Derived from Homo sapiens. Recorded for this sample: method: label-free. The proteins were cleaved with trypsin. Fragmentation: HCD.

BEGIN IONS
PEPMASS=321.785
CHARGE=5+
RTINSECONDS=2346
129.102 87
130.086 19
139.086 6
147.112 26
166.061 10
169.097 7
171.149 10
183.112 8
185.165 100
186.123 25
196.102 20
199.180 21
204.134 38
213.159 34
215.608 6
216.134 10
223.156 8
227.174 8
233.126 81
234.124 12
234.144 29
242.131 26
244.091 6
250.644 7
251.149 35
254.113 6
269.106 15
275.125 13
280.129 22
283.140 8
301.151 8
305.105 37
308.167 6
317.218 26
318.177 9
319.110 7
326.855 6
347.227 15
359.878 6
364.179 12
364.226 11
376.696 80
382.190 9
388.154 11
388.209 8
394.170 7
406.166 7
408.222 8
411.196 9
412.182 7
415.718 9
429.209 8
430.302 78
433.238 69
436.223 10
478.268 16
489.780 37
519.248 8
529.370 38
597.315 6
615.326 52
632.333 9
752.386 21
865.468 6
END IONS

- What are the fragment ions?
  129.102 y1-H2O, 130.086 y1-NH3, 147.112 y1, 169.097 b2-NH3, 186.123 b2, 216.134 y2-H2O, 234.144 y2, 283.140 b3-H2O, 301.151 b3, 308.167 y5 2+, 326.855 y8 3+, 347.227 y3, 359.878 y9 3+, 376.696 y6 2+, 382.190 HML internal, 388.209 LHH internal, 406.166 HHM internal, 411.196 b4-H2O, 412.182 b4-NH3, 429.209 b4, 433.238 y7 2+, 478.268 y4, 489.780 y8 2+, 519.248 LHHM internal, 597.315 y5-H2O, 615.326 y5, 752.386 y6, 865.468 y7

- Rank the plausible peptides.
  GKDQVVILHHMLSK
How sure: 99%

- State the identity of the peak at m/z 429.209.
  Peak m/z 429.209 -> b4: the first 4 residues (GKDQ), charge 1+.